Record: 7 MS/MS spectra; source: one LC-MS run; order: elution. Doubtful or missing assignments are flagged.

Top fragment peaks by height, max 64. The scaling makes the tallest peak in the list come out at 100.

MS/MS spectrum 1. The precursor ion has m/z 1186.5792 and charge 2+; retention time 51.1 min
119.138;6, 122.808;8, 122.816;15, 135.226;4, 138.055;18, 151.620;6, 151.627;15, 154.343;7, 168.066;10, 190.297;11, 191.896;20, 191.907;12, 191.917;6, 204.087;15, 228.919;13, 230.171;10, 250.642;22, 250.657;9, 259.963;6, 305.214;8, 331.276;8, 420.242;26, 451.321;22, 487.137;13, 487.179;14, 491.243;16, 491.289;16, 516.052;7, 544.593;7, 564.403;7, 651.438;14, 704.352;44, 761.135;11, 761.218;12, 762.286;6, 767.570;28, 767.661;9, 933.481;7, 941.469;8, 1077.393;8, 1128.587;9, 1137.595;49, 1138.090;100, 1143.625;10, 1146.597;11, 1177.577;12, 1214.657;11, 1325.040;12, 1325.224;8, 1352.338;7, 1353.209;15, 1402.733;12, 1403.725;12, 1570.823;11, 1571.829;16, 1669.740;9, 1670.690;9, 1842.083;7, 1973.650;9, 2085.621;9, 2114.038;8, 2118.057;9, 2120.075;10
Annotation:
  451.32 y1
  564.40 y2
  651.44 y3
  1143.63 y9
  1214.66 y10
  1402.73 y12
  1570.82 y14
  420.24 b1
  704.35 b5-H3PO4
  1137.60 prec-H3PO4^2+
  1177.58 prec-H2O^2+
  305.21 cleaved tag
  1138.09 prec-H3PO4^2+ iso1
  1403.73 y12 iso1
  1571.83 y14 iso1
Best candidate: [TMTpro]-DASGS[Phospho]PASTASSGSSSSLK[TMTpro] (prob. 85%)
Modified residues: a TMTpro tag on the N-terminus, phosphorylation on S5 and a TMTpro tag on K19
Order taken from the database: A2-S5, P6-A7, S8-T9, S11-S16

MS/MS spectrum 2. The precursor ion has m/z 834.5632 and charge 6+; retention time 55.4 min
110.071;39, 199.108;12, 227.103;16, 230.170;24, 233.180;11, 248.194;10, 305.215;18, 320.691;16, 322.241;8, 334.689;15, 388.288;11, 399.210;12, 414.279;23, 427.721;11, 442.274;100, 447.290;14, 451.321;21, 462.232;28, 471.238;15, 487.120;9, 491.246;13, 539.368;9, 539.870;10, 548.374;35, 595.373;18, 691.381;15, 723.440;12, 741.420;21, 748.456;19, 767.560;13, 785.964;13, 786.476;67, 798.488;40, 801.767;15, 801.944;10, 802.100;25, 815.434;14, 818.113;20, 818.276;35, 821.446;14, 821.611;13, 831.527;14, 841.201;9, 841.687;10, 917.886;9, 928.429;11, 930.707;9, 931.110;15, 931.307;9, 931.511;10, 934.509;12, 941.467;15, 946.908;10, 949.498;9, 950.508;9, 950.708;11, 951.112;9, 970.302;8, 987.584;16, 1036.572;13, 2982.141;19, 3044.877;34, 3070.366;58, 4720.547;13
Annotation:
  451.32 y1
  595.37 y3
  723.44 y4
  798.49 y9^2+
  1036.57 y13^2+
  691.38 y13^3+
  442.27 b1
  334.69 b3^2+
  399.21 b4^2+
  427.72 b5^2+
  941.47 b6
  471.24 b6^2+
  987.58 y13-H3PO4^2+
  462.23 b6-H2O^2+
  414.28 a1
  110.07 imm. H
  305.22 cleaved tag
Best candidate: [TMTpro]-HPEEGSPMSDGNPEHPSGQSHGPPT[Phospho]PPTT[Phospho]PK[TMTpro]TELQSGK[TMTpro] (prob. 40%); else [TMTpro]-HPEEGSPMS[Phospho]DGNPEHPSGQSHGPPTPPTT[Phospho]PK[TMTpro]TELQSGK[TMTpro] (prob. 10%); else [TMTpro]-HPEEGSPMSDGNPEHPSGQS[Phospho]HGPPTPPTT[Phospho]PK[TMTpro]TELQSGK[TMTpro] (prob. 10%); else [TMTpro]-HPEEGSPMSDGNPEHPS[Phospho]GQSHGPPTPPTT[Phospho]PK[TMTpro]TELQSGK[TMTpro] (prob. 10%)

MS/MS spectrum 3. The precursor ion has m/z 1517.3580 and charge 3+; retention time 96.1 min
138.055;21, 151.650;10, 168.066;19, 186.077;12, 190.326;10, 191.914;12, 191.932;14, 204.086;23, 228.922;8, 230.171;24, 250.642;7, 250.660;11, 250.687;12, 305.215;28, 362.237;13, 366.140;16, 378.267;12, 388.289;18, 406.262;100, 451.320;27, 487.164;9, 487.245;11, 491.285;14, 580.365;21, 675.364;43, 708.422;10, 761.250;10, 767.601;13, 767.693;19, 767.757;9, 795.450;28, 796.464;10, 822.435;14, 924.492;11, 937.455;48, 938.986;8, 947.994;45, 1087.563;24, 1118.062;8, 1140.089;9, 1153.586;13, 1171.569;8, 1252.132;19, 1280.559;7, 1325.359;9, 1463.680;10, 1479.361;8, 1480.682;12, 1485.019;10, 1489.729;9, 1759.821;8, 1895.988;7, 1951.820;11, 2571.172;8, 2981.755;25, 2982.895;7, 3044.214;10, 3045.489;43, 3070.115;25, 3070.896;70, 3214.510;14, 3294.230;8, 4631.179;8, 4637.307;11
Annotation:
  451.32 y1
  580.37 y2
  708.42 y3
  795.45 y4
  924.49 y5
  1087.56 y6
  1480.68 y9
  406.26 b1
  675.36 b4
  822.44 b5
  1280.56 y20-NH3^2+
  378.27 a1
  305.22 cleaved tag
Best candidate: [TMTpro]-TPGDFNY[Phospho]AYQK[TMTpro]PENAAGSPDEEDYDYESQEK[TMTpro] (prob. 45%); else [TMTpro]-TPGDFNYAYQK[TMTpro]PENAAGS[Phospho]PDEEDYDYESQEK[TMTpro] (prob. 35%); else [TMTpro]-TPGDFNYAY[Phospho]QK[TMTpro]PENAAGSPDEEDYDYESQEK[TMTpro] (prob. 10%)

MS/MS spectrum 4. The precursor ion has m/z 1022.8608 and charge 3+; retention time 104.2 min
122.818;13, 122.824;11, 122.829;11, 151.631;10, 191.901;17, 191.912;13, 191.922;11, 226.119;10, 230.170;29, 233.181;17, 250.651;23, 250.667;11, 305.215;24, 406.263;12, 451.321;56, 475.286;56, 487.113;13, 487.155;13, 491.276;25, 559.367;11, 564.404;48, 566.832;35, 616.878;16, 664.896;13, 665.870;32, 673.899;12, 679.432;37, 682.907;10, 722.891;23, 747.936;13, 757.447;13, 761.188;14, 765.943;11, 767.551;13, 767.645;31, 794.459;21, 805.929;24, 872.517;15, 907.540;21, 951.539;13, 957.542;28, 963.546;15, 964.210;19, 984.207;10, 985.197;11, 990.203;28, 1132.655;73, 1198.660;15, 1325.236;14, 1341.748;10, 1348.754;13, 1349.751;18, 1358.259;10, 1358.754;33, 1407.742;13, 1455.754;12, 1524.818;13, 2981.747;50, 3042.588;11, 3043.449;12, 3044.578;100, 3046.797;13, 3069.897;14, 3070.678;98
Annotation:
  451.32 y1
  564.40 y2
  679.43 y3
  794.46 y4
  907.54 y5
  1132.66 y7
  566.83 y7^2+
  1358.75 y9
  406.26 b1
  665.87 b6^2+
  722.89 b7^2+
  475.29 b2-H3PO4
  559.37 b5-H3PO4^2+
  616.88 b6-H3PO4^2+
  673.90 b7-H3PO4^2+
  805.93 b9-H3PO4^2+
  990.20 prec-H3PO4^3+
  226.12 int(PQ)
  872.52 int(PLK[TMTpro]DN)
  305.22 cleaved tag
Best candidate: [TMTpro]-TS[Phospho]PLK[TMTpro]DNPS[Phospho]PEPQLDDIK[TMTpro] (prob. 99%)
Modified residues: a TMTpro tag on the N-terminus, phosphorylation on S2, a TMTpro tag on K5, phosphorylation on S9 and a TMTpro tag on K18
Order taken from the database: S2-D6, P8-S9, P10-E11, P12-Q13

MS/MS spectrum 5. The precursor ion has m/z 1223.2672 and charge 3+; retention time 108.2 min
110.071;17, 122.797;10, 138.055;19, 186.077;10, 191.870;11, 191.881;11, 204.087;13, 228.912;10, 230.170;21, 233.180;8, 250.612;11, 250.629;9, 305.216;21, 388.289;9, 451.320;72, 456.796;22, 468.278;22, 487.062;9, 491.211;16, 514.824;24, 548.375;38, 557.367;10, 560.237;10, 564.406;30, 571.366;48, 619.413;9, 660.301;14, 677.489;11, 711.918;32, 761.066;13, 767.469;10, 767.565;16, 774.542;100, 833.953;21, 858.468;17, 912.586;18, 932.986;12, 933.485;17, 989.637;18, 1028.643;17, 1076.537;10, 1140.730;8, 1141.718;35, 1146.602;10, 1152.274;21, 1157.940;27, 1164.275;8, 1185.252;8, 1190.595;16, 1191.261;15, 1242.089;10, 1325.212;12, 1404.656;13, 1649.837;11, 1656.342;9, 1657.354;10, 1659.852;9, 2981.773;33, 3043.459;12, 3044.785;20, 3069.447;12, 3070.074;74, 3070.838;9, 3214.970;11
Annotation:
  451.32 y1
  564.41 y2
  677.49 y3
  774.54 y4
  989.64 y6
  468.28 b1
  1028.64 b3
  514.82 b3^2+
  1141.72 b4
  571.37 b4^2+
  1649.84 b8
  711.92 b7-H3PO4^2+
  833.95 b9-H3PO4^2+
  1190.60 prec-H3PO4^3+
  305.22 cleaved tag
Best candidate: [TMTpro]-YQK[TMTpro]LPS[Phospho]DEDESGTEES[Phospho]DNTPLLK[TMTpro] (prob. 50%); else [TMTpro]-YQK[TMTpro]LPS[Phospho]DEDES[Phospho]GTEESDNTPLLK[TMTpro] (prob. 25%); else [TMTpro]-YQK[TMTpro]LPS[Phospho]DEDESGT[Phospho]EESDNTPLLK[TMTpro] (prob. 10%)

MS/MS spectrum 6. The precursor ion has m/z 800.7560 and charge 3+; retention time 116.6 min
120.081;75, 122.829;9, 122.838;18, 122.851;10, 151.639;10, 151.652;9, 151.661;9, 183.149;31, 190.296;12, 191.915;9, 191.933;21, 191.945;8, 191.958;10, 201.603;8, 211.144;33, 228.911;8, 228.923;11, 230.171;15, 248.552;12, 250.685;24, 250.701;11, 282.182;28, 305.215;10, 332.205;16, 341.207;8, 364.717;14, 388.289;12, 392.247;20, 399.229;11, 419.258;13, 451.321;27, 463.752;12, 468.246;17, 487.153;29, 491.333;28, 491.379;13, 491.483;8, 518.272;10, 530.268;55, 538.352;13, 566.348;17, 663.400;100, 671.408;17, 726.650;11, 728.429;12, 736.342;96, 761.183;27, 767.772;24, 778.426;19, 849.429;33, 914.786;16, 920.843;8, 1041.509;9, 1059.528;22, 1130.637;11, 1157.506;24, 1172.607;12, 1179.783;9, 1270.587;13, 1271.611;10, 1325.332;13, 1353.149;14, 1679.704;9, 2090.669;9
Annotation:
  451.32 y1
  566.35 y2
  663.40 y3
  332.21 y3^2+
  778.43 y4
  1130.64 y8
  392.25 b1
  1157.51 b8
  1270.59 b9
  671.41 b4-H3PO4
  728.43 b5-H3PO4
  1059.53 b8-H3PO4
  1172.61 b9-H3PO4
  282.18 int(PLA)
  468.25 int(PLAAD)
  305.22 cleaved tag
Best candidate: [TMTpro]-SPS[Phospho]LGSEDLPLAADPDK[TMTpro] (prob. 80%); else [TMTpro]-S[Phospho]PSLGSEDLPLAADPDK[TMTpro] (prob. 5%)

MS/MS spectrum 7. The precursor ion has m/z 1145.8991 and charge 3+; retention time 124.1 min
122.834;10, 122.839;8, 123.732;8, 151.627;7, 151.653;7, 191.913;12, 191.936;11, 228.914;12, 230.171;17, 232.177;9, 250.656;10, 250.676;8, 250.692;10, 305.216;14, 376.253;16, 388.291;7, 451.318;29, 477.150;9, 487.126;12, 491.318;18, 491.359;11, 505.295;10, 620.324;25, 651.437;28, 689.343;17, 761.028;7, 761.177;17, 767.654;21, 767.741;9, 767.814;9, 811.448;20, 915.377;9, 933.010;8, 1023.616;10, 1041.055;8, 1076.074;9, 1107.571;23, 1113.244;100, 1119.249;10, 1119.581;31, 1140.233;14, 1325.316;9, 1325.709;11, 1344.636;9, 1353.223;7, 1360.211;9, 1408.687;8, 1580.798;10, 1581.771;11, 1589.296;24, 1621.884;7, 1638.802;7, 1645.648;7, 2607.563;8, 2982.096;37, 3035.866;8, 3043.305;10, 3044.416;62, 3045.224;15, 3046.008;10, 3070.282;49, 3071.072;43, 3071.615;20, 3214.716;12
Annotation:
  451.32 y1
  651.44 y3
  1023.62 y6
  1621.88 y11
  811.45 y11^2+
  1076.07 y16^2+
  1408.69 y22^2+
  376.25 b1
  505.30 b2
  620.32 b3
  915.38 b6
  689.34 b4-H3PO4
  1113.24 prec-H3PO4^3+
  1140.23 prec-NH3^3+
  305.22 cleaved tag
Best candidate: [TMTpro]-AEDS[Phospho]GAEQLASEIEPSREESWVSIK[TMTpro] (prob. 90%)
Modified residues: a TMTpro tag on the N-terminus, phosphorylation on S4 and a TMTpro tag on K25
Order taken from the database: S4-A6, E7-L9, A10-E14, P15-E19, S20-V22, S23-I24

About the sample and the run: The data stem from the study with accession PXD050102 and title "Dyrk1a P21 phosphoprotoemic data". The sample was sourced from Mus musculus. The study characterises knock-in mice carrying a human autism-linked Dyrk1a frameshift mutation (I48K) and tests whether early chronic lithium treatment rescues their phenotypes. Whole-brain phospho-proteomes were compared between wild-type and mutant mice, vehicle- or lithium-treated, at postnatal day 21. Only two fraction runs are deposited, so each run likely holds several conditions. The sample: material: whole brain; time: postnatal day 21; extract: phosphopeptide immunoaffinity enrichment. The digest was prepared with trypsin. Fragment spectra were generated by HCD and measured on Orbitrap Fusion.